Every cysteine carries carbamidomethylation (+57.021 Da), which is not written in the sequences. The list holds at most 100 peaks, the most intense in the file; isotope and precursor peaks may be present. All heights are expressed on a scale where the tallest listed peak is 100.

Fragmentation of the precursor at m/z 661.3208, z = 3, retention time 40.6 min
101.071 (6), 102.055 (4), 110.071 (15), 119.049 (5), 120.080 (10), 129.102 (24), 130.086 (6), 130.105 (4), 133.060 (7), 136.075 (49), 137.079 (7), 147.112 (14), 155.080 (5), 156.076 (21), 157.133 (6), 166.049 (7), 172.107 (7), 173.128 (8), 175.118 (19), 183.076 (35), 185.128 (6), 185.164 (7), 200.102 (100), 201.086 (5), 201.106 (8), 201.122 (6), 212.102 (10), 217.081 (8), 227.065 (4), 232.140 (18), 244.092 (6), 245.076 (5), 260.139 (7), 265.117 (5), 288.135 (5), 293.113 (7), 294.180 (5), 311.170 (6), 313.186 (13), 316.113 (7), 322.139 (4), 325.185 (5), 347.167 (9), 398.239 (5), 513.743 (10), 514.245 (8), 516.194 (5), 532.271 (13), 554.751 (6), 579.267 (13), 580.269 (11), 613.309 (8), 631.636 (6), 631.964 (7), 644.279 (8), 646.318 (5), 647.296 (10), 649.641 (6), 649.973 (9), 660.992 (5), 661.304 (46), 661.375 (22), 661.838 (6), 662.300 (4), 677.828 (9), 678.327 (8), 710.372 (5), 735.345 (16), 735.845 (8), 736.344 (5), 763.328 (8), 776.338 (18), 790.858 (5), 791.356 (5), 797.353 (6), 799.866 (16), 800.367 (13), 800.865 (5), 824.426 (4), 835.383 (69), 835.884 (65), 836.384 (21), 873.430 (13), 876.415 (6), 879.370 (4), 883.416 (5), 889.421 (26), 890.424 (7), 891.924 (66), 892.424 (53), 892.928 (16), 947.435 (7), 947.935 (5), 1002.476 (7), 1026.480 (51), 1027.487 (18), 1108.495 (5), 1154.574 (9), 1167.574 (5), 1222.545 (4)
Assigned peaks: 175.118 -> y1, 532.271 -> y4, 647.296 -> y5, 776.338 -> y6, 889.421 -> y7, 1026.480 -> y8, 513.743 -> y8++, 1154.574 -> y9, 613.309 -> y10++, 677.828 -> y11++, 735.345 -> y12++, 799.866 -> y13++, 835.383 -> y14++, 891.924 -> y15++, 200.102 -> b2, 313.186 -> b3, 790.858 -> y13-H2O++, 883.416 -> y15-NH3++, 947.435 -> y16-NH3++, 183.076 -> b2-NH3, 172.107 -> a2, 157.133 -> internal-IA-CO, 185.128 -> internal-IA, 201.086 -> internal-AE, 217.081 -> internal-ED-CO, 227.065 -> internal-ED-H2O, 245.076 -> internal-ED, 316.113 -> internal-AED, 101.071 -> Imm-Q, 102.055 -> Imm-E, 110.071 -> Imm-H, 201.106 -> b2 isotope, 514.245 -> y8++ isotope, 678.327 -> y11++ isotope, 735.845 -> y12++ isotope, 736.344 -> y12++ 2nd isotope, 791.356 -> y13-H2O++ isotope, 800.367 -> y13++ isotope, 800.865 -> y13++ 2nd isotope, 835.884 -> y14++ isotope, 836.384 -> y14++ 2nd isotope, 890.424 -> y7 isotope, 892.424 -> y15++ isotope, 892.928 -> y15++ 2nd isotope, 947.935 -> y16-NH3++ isotope, 1027.487 -> y8 isotope
Best hit: AQIAEDEAKHLEDEVER
Est. probability: 0.99
Competing matches: -
Formula: C82H132N24O33 | Matched intensity: 62% | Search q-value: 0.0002 | Neutral mass: 1980.941 Da

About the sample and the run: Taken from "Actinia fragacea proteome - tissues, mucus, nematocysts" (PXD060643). Sampled organism(s): Actinia fragacea. Recorded for this sample: extract: SDT buffer protein extract, trypsin digest. Proteolysis was carried out with trypsin. Data acquired on Q Exactive HF.